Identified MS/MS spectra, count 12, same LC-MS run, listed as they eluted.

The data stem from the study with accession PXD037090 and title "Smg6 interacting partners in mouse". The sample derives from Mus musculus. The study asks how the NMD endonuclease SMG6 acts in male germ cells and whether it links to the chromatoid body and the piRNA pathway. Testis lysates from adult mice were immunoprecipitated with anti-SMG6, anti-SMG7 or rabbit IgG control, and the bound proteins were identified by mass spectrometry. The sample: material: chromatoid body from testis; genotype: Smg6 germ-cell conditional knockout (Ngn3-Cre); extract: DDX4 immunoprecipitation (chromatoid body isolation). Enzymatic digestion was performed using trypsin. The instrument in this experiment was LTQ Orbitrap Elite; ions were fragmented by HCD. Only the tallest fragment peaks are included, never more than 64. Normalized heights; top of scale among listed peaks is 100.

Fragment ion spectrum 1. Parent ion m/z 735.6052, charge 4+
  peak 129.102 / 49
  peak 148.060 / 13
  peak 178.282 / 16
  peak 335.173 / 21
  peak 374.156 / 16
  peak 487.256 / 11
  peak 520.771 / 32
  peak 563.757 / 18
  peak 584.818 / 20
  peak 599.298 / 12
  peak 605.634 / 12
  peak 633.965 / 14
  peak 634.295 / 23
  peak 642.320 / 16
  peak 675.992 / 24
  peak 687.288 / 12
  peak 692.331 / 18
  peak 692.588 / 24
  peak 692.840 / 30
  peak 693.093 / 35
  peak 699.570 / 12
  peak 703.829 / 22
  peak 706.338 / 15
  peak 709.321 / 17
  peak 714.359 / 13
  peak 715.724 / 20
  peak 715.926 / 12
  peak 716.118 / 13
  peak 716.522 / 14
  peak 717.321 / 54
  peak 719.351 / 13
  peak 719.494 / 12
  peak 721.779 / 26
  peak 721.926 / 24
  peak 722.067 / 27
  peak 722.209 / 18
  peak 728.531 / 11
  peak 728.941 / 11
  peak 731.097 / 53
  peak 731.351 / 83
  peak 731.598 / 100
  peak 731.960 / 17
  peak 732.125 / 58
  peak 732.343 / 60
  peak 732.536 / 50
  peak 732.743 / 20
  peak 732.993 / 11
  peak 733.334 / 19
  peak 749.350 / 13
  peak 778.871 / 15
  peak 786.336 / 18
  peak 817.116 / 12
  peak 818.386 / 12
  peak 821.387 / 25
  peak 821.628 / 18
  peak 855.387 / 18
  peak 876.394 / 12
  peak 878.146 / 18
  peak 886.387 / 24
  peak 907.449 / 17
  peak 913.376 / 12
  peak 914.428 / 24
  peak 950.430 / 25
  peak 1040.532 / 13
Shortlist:
  GDAAREGEKPDEKESGDKPEAQKPNEK (highly likely, 90%)
Formula: C120H195N37O49 | Protein's organism: Mus musculus
Fragment assignments: 731.598 p-NH3⁴⁺+i | 731.351 p-NH3⁴⁺ | 731.097 p-H2O⁴⁺ | 129.102 y_1-H2O | 693.093 y_25⁴⁺+2i | 520.771 y_9²⁺ | 692.840 y_25⁴⁺+i | 950.430 b_18²⁺ | 675.992 y_18³⁺ | 692.588 y_25⁴⁺ | 886.387 b_17²⁺ | 914.428 b_9 | 634.295 b_18³⁺+i | 584.818 y_10²⁺ | 733.334 b_21³⁺+i | 692.331 b_13²⁺ | 786.336 b_8 | 563.757 b_11²⁺ | 709.321 b_20³⁺ | 907.449 y_16²⁺ | 778.871 y_14²⁺ | 633.965 b_18³⁺ | 1040.532 y_9 | 714.359 y_13²⁺ | 818.386 b_23³⁺ | 732.993 b_21³⁺ | 487.256 y_4

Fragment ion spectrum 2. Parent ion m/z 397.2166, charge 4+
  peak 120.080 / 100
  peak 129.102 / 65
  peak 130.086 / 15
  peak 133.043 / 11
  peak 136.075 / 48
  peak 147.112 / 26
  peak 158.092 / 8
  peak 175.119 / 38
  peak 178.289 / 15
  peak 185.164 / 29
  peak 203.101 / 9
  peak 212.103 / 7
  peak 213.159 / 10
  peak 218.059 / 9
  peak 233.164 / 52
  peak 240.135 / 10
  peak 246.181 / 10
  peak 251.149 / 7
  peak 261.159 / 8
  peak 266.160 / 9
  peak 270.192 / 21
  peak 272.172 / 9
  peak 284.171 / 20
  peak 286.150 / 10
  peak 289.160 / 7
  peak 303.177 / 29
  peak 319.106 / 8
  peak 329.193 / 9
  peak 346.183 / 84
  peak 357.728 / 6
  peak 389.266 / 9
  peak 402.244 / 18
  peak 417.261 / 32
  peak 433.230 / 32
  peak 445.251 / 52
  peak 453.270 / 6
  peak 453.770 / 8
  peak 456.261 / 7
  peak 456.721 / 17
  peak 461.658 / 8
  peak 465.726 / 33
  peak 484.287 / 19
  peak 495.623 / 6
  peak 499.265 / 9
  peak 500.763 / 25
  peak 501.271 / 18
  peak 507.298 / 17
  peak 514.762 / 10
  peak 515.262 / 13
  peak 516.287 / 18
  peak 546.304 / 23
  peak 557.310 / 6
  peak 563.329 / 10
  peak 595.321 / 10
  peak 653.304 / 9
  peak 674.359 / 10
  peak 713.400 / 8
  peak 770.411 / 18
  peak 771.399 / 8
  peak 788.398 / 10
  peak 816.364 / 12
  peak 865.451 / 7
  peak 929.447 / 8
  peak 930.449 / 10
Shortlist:
  VLKSHGQDYLVGNR (almost certain, 99%)
Formula: C69H112N22O21
Fragment assignments: 346.183 y_3 | 445.251 y_4 | 136.075 Y immonium | 175.119 y_1 | 433.230 b_8²⁺ | 185.164 a_2 | 303.177 b_6-NH3²⁺ | 515.262 b_9²⁺+i | 213.159 b_2 | 514.762 b_9²⁺ | 158.092 y_1-NH3 | 289.160 y_2 | 865.451 b_8

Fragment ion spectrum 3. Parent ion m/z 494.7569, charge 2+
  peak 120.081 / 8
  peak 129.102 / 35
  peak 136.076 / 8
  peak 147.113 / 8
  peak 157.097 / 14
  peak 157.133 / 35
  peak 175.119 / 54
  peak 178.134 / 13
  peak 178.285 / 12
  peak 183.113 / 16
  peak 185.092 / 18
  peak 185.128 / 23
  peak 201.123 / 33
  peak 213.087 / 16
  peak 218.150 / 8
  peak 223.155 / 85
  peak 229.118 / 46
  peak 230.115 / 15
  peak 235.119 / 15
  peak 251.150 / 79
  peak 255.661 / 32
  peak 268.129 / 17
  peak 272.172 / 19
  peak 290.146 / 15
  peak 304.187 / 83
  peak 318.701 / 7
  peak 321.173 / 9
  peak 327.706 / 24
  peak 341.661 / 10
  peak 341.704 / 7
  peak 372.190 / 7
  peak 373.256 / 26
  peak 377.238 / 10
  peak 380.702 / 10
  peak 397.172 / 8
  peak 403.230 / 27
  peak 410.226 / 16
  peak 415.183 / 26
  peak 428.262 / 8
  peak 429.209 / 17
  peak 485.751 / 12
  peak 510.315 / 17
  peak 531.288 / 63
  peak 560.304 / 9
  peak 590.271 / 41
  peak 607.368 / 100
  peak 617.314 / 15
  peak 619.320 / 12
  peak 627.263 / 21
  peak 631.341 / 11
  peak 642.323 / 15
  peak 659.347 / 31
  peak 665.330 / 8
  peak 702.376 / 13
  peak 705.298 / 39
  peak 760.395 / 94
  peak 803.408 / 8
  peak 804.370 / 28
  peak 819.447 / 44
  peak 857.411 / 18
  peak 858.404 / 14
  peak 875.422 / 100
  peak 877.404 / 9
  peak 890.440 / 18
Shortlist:
  IDTQQLDR (almost certain, 99%)
Formula: C40H69N13O16 | Protein's organism: Mus musculus
Fragment assignments: 875.422 y_7 | 760.395 y_6 | 531.288 y_4 | 175.119 y_1 | 229.118 b_2 | 201.123 a_2 | 659.347 y_5 | 403.230 y_3 | 857.411 y_7-H2O | 429.209 y_7-H2O²⁺ | 642.323 y_5-NH3 | 290.146 y_2 | 858.404 y_7-NH3 | 485.751 p-H2O²⁺ | 380.702 y_6²⁺ | 321.173 y_5-H2O²⁺ | 372.190 y_6-NH3²⁺
Likely interfering peptide: HLPSTEPDPHVVR/3 at m/z 495.26, with 251.150 b_2 | 373.256 y_3 | 510.315 y_4 | 607.368 y_5 | 665.330 b_6 | 819.447 y_7 | 877.404 b_8

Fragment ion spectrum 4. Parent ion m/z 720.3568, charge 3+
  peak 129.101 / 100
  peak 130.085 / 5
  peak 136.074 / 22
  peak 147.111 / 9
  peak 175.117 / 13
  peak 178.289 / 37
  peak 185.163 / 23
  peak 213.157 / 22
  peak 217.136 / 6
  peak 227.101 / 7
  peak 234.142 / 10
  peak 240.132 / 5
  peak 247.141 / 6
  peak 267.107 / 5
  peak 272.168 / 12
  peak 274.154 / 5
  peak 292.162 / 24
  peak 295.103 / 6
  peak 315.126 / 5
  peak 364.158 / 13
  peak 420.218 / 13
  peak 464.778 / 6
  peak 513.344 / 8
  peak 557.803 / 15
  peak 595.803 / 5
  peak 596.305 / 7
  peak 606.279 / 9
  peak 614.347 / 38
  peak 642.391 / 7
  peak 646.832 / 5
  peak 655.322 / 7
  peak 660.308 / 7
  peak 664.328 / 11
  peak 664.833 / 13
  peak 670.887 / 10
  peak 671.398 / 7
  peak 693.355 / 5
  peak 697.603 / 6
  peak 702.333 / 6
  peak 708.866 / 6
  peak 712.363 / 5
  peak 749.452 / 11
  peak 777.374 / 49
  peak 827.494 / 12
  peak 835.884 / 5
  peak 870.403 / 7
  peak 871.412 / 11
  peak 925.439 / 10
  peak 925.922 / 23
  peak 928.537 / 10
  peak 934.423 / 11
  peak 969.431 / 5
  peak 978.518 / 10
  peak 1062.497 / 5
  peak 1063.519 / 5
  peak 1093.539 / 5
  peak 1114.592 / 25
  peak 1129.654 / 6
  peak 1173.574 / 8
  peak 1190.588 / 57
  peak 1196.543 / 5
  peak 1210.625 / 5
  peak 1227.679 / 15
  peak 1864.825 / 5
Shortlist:
  YKQADPEHPDNDRFVLSK (highly likely, 90%)
Formula: C95H143N27O31 | Protein's organism: Mus musculus
Fragment assignments: 129.101 y_1-H2O | 1190.588 y_10 | 777.374 y_13²⁺ | 292.162 b_2 | 925.922 y_16-NH3²⁺ | 136.074 Y immonium | 664.833 y_11²⁺+i | 420.218 b_3 | 364.158 internal PEH | 749.452 y_6 | 664.328 y_11²⁺ | 934.423 y_16²⁺ | 234.142 y_2 | 978.518 y_8 | 925.439 y_16-H2O²⁺ | 606.279 b_5 | 147.111 y_1 | 1173.574 y_10-NH3 | 870.403 y_15²⁺ | 655.322 y_11-H2O²⁺ | 130.085 y_1-NH3 | 315.126 internal QAD | 969.431 b_8 | 1093.539 y_9 | 274.154 b_2-H2O | 595.803 y_10²⁺

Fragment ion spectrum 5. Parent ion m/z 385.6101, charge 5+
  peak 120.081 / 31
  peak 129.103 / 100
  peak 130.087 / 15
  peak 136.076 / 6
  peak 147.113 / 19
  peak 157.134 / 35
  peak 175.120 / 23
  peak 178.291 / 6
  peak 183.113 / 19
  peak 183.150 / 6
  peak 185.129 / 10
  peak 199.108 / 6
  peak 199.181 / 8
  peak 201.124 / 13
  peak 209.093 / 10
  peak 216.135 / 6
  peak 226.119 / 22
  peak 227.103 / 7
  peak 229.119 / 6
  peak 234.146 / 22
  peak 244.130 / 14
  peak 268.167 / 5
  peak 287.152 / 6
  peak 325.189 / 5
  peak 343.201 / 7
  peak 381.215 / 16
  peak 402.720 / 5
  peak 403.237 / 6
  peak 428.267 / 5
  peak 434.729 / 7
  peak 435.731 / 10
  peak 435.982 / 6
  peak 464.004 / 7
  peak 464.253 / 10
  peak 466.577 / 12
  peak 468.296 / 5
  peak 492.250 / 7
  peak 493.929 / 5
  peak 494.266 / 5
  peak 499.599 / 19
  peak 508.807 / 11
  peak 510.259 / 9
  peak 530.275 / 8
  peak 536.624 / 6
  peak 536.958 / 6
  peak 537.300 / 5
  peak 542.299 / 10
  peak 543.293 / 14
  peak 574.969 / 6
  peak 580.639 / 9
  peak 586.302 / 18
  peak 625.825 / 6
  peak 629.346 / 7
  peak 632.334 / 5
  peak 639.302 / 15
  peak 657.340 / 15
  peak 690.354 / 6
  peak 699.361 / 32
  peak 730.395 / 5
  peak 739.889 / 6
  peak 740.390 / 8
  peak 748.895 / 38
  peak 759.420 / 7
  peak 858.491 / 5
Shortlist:
  ALDKVFRPETKEEFSK (almost certain, 99%)
Formula: C87H138N22O27 | Protein's organism: Mus musculus
Fragment assignments: 129.103 y_1-H2O | 748.895 y_12²⁺ | 157.134 a_2 | 699.361 y_11²⁺ | 120.081 F immonium | 234.146 y_2 | 499.599 y_12³⁺ | 147.113 y_1 | 381.215 y_3 | 639.302 y_5 | 130.087 y_1-NH3 | 244.130 internal DK | 201.124 internal LD-CO | 466.577 y_11³⁺ | 209.093 internal PE-H2O | 542.299 y_13³⁺ | 185.129 b_2 | 580.639 y_14³⁺ | 510.259 y_4 | 530.275 internal FRPE | 740.390 y_12-H2O²⁺+i | 434.729 y_7²⁺ | 343.201 internal DKV | 492.250 y_4-H2O | 227.103 internal PE | 199.108 internal PE-CO | 216.135 y_2-H2O | 229.119 internal LD | 690.354 y_11-H2O²⁺ | 739.889 y_12-H2O²⁺ | 625.825 y_10²⁺

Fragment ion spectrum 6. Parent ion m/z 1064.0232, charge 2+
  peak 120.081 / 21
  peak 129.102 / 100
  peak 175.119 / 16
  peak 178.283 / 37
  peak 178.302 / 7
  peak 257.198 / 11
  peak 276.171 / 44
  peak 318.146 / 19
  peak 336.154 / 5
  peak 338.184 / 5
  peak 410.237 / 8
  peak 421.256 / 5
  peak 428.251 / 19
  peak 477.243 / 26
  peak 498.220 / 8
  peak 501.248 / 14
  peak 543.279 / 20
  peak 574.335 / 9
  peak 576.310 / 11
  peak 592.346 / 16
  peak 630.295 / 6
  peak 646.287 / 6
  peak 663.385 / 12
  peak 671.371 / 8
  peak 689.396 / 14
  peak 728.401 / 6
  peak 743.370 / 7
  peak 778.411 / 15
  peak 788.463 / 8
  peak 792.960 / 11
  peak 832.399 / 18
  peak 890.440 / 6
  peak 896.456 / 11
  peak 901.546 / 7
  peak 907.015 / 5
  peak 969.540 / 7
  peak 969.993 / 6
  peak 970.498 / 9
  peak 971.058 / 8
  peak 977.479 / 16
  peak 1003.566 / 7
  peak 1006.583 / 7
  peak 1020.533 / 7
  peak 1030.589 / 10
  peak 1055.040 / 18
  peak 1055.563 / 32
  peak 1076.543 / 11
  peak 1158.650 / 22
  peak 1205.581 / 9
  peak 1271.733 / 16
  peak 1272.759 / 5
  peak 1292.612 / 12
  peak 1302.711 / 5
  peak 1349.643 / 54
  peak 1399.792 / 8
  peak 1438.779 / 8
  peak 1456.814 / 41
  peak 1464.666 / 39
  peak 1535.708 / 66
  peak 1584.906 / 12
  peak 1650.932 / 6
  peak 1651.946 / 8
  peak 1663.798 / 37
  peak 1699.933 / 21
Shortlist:
  STFKKADGSEVSFLEYYR (almost certain, 99%)
Formula: C97H143N23O31 | Protein's organism: Mus musculus
Fragment assignments: 1535.708 y_13 | 1349.643 y_11 | 276.171 internal FK | 1464.666 y_12 | 1663.798 y_14 | 120.081 F immonium | 318.146 b_3-H2O | 832.399 y_14²⁺ | 175.119 y_1 | 977.479 y_7 | 592.346 b_5 | 778.411 b_7 | 501.248 y_3 | 663.385 b_6 | 1292.612 y_10 | 257.198 internal KK | 1076.543 y_8 | 896.456 y_15²⁺ | 574.335 b_5-H2O | 970.498 y_16²⁺+i | 1205.581 y_9 | 743.370 y_5 | 969.993 y_16²⁺ | 890.440 y_6 | 630.295 y_4 | 336.154 b_3 | 338.184 y_2
Likely interfering peptide: DAKLDKGQIQEIVLVGGSTR/2 at m/z 1064.09, with 428.251 b_4 | 477.243 y_5 | 543.279 b_5 | 576.310 y_6 | 671.371 b_6 | 689.396 y_7 | 788.463 y_8 | 901.546 y_9 | 969.540 b_9 | 1030.589 y_10 | 1158.650 y_11 | 1271.733 y_12 | 1399.792 y_13 | 1456.814 y_14 | 1584.906 y_15 | 1699.933 y_16

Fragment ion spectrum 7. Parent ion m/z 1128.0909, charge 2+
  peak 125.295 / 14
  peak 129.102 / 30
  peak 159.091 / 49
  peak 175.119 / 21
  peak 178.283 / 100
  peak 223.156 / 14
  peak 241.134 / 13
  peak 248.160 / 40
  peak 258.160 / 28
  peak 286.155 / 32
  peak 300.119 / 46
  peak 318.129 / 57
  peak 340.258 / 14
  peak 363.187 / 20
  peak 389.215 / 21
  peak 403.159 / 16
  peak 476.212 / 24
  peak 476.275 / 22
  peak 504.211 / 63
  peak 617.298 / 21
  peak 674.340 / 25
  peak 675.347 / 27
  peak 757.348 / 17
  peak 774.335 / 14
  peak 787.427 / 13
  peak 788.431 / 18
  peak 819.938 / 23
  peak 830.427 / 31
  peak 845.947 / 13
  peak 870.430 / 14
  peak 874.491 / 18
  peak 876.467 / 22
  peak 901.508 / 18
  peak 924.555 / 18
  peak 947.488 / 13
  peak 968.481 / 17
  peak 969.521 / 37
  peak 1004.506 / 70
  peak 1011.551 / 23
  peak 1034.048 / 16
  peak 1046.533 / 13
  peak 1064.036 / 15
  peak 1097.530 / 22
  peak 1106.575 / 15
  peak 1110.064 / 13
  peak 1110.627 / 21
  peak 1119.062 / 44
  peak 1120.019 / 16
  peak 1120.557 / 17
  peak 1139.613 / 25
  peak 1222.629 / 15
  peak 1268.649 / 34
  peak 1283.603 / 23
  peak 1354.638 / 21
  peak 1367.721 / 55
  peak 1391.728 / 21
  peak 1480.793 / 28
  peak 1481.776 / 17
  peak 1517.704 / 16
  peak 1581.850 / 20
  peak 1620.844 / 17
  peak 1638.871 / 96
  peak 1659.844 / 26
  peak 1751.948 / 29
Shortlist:
  TSEWIGTIVEQHREILDTK (almost certain, 99%)
Formula: C99H159N27O33 | Protein's organism: Mus musculus
Fragment assignments: 1638.871 y_14 | 1004.506 b_17²⁺ | 504.211 b_4 | 318.129 b_3 | 1367.721 y_11 | 159.091 W immonium | 300.119 b_3-H2O | 1119.062 p-H2O²⁺ | 248.160 y_2 | 969.521 y_16²⁺ | 1268.649 y_10 | 129.102 y_1-H2O | 1751.948 y_15 | 1480.793 y_12 | 1139.613 y_9 | 476.212 a_4 | 819.938 y_14²⁺ | 1011.551 y_8 | 476.275 y_4 | 617.298 b_5 | 363.187 y_3 | 1581.850 y_13 | 874.491 y_7 | 757.348 b_7-H2O | 1620.844 y_14-H2O | 403.159 internal SEW | 1034.048 y_17²⁺ | 870.430 b_8-H2O | 1046.533 b_18-NH3²⁺

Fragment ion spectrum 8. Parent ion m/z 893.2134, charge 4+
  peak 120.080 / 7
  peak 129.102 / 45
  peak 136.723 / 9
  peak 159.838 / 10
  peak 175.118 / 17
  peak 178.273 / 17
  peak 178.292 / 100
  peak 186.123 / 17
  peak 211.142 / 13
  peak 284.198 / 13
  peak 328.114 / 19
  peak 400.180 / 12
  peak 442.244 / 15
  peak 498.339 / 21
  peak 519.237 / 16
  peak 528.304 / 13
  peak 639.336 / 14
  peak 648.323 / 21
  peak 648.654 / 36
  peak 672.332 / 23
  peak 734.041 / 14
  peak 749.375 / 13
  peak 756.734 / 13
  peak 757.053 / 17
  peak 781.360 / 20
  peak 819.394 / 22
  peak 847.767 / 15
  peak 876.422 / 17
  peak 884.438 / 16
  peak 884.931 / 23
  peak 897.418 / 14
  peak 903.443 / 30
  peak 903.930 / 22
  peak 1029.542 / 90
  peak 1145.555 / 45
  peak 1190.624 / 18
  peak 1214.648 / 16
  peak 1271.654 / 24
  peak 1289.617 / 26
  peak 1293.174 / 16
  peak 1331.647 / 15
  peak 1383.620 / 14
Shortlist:
  LRGDHSDQQAELGREIHALASAGKPLASWTAQR (highly likely, 90%)
Formula: C152H245N51O49 | Protein's organism: Mus musculus
Fragment assignments: 1029.542 y_9 | 648.654 b_17³⁺+i | 903.443 b_16²⁺ | 819.394 y_7 | 648.323 b_17³⁺ | 781.360 b_7 | 175.118 y_1 | 1214.648 y_11 | 519.237 b_9²⁺ | 847.767 b_24³⁺ | 442.244 b_4

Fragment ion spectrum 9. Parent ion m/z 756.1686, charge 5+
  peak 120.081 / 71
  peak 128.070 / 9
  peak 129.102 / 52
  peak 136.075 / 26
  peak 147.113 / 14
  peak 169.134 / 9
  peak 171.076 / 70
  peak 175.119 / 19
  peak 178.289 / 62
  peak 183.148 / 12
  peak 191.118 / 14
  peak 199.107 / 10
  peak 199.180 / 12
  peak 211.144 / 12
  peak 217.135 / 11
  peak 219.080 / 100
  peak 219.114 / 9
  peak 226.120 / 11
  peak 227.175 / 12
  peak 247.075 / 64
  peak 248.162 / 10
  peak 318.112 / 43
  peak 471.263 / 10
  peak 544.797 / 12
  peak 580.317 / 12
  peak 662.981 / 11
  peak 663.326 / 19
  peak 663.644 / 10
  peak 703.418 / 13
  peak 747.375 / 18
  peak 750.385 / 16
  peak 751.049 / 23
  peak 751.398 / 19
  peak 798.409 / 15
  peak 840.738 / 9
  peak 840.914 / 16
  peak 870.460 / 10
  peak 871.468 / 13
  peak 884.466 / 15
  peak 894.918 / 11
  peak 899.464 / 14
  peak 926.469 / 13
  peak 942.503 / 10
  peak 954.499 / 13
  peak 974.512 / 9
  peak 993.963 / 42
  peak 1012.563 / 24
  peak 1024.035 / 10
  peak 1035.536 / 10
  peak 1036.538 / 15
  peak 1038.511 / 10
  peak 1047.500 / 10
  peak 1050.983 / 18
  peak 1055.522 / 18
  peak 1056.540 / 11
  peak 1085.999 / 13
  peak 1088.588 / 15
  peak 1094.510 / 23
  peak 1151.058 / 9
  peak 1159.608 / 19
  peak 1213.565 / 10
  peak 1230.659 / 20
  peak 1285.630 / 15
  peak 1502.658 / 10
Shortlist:
  DMAAFNERPIIFALSNPTSKAEC[+57.0215]SAEQC[+57.0215]YKVTK (highly likely, 90%)
Formula: C163H258N44O53S3 | Protein's organism: Mus musculus
Fragment assignments: 219.080 a_2 | 120.081 F immonium | 247.075 b_2 | 129.102 y_1-H2O | 318.112 b_3 | 993.963 y_17²⁺ | 136.075 Y immonium | 1094.510 y_19²⁺ | 1050.983 y_18²⁺ | 1055.522 y_8 | 798.409 y_6 | 147.113 y_1 | 191.118 internal AF-CO | 1085.999 y_19-NH3²⁺ | 926.469 y_7 | 199.180 internal II-CO | 183.148 internal PI-CO | 227.175 internal II | 211.144 internal PI | 662.981 y_17³⁺ | 894.918 y_15²⁺ | 1213.565 y_10 | 1038.511 b_19²⁺ | 248.162 y_2 | 1502.658 y_12 | 199.107 internal PT | 1151.058 y_20²⁺ | 219.114 internal AF

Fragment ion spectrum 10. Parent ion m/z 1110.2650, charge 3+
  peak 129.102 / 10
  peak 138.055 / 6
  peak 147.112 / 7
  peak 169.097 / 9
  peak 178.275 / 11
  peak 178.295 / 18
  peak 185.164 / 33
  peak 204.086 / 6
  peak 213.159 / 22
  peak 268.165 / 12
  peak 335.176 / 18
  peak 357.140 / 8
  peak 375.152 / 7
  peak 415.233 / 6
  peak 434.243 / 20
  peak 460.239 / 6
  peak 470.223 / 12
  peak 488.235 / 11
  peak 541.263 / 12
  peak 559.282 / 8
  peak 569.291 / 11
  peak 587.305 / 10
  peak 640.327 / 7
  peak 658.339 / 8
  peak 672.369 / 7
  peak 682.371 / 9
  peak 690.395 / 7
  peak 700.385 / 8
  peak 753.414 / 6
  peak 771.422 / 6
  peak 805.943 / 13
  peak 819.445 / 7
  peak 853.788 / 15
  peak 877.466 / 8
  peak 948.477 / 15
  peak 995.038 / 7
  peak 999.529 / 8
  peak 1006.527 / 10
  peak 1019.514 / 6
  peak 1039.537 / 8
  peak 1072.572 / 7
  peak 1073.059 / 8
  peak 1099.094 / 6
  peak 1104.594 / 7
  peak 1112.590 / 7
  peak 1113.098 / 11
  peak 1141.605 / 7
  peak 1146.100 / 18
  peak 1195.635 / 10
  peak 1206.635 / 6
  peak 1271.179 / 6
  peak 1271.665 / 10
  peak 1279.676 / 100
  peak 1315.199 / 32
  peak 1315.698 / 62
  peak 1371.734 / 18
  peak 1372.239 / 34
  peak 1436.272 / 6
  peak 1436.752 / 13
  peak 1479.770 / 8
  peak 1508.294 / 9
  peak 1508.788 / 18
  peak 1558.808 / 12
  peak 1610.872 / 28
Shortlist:
  VLTGSELAPAVFFKEEPPRPLQNNFIVGMK (highly likely, 90%)
Formula: C154H242N38O42S | Protein's organism: Mus musculus
Fragment assignments: 1279.676 y_22²⁺ | 1315.698 y_23²⁺+i | 1372.239 y_24²⁺+i | 185.164 a_2 | 1315.199 y_23²⁺ | 1610.872 y_14 | 213.159 b_2 | 434.243 y_4 | 1146.100 y_19²⁺ | 1371.734 y_24²⁺ | 335.176 y_3 | 1508.788 y_27²⁺+i | 948.477 b_18-NH3²⁺ | 805.943 y_14²⁺ | 1558.808 y_28²⁺ | 268.165 internal PAV | 569.291 b_6-H2O | 1195.635 y_20²⁺ | 587.305 b_6 | 129.102 y_1-H2O | 682.371 b_7-H2O | 169.097 internal AP | 1508.294 y_27²⁺ | 1039.537 y_28³⁺ | 700.385 b_7 | 1479.770 y_26²⁺ | 690.395 internal PAVFFK | 1072.572 y_18²⁺ | 147.112 y_1 | 1104.594 p-NH3³⁺ | 375.152 internal TGSE | 1271.179 y_22-NH3²⁺ | 753.414 b_8-H2O | 771.422 b_8 | 1436.272 y_25²⁺ | 415.233 internal PAVF

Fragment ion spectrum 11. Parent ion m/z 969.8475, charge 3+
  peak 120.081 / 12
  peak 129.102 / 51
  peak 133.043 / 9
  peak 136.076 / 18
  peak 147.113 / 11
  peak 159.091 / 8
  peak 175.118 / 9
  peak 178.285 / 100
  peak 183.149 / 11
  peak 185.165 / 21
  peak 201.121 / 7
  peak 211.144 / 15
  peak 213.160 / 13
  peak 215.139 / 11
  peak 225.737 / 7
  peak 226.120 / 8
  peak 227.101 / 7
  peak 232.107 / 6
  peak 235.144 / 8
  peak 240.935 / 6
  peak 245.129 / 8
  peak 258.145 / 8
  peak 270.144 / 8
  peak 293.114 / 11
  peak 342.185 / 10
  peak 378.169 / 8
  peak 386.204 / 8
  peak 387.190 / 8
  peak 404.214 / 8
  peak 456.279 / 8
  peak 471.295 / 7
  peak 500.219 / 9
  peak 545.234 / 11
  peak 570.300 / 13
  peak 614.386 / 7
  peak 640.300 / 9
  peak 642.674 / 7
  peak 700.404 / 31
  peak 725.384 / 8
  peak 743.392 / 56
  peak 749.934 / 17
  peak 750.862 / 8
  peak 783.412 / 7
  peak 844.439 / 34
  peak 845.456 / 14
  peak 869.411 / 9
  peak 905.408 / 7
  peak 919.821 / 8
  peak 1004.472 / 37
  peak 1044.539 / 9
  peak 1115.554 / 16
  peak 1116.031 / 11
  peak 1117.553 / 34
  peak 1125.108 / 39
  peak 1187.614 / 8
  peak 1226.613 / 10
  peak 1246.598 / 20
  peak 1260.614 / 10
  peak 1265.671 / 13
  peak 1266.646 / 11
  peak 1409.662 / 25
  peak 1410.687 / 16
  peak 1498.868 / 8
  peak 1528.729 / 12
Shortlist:
  VLKDVKFPLMLDVYELC[+57.0215]TPELQEK (highly likely, 90%)
Formula: C133H215N29O39S2 | Protein's organism: Mus musculus
Fragment assignments: 743.392 y_6 | 129.102 y_1-H2O | 1004.472 y_8 | 844.439 y_7 | 1117.553 y_9 | 700.404 b_12²⁺ | 1409.662 y_11 | 185.165 a_2 | 1246.598 y_10 | 136.076 Y immonium | 749.934 b_13²⁺ | 211.144 internal PL | 213.160 b_2 | 120.081 F immonium | 293.114 internal YE | 147.113 y_1 | 183.149 internal PL-CO | 342.185 internal PLM | 133.043 C(cam) immonium | 456.279 b_4 | 1498.868 b_13 | 1187.614 b_20-NH3²⁺ | 386.204 y_3-H2O | 404.214 y_3 | 258.145 y_2-H2O | 245.129 internal FP | 387.190 y_3-NH3 | 725.384 y_6-H2O | 227.101 internal PE | 471.295 internal KDVK

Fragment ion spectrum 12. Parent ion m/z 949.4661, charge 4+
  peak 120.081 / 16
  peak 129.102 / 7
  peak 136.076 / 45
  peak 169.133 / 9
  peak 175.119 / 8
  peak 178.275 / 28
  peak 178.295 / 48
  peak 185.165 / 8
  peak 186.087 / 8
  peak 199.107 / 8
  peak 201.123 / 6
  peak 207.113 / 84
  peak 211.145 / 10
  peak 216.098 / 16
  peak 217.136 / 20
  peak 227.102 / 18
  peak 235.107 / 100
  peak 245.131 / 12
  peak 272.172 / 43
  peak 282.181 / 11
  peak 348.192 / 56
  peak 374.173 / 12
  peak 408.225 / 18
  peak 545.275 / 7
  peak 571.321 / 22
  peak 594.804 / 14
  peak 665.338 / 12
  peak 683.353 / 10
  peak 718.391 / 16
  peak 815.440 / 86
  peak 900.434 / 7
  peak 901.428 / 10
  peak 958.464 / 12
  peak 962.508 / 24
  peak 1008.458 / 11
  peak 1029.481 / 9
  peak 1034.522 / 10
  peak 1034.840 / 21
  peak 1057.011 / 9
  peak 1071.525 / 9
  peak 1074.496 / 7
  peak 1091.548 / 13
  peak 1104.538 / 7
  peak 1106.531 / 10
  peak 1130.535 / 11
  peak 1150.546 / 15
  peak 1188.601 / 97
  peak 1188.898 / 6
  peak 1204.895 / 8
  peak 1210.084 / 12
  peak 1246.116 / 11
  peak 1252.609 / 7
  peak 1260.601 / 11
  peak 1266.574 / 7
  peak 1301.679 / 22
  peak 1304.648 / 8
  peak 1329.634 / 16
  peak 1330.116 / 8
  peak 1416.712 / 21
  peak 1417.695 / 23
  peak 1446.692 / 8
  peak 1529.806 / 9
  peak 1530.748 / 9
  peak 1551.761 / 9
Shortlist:
  AYLMSQPLAYHTPDC[+57.0215]GKQGFIDLPEFPFGLEPR (almost certain, 99%)
Formula: C175H256N42O49S2 | Protein's organism: Mus musculus
Fragment assignments: 235.107 b_2 | 1188.601 y_10 | 815.440 y_7 | 207.113 a_2 | 348.192 b_3 | 136.076 Y immonium | 272.172 y_2 | 962.508 y_8 | 1301.679 y_11 | 571.321 y_5 | 1416.712 y_12 | 217.136 internal LM-CO | 408.225 y_7²⁺ | 227.102 internal PE | 718.391 y_6 | 216.098 internal SQ | 120.081 F immonium | 594.804 y_10²⁺ | 1091.548 y_9 | 374.173 internal PEF | 1210.084 y_21²⁺ | 245.131 internal LM | 958.464 b_9-NH3 | 1260.601 y_22²⁺ | 282.181 internal PLA | 211.145 internal PL | 683.353 internal PLAYHT | 1034.522 y_27³⁺ | 1529.806 y_13 | 186.087 internal QG | 175.119 y_1 | 199.107 internal TP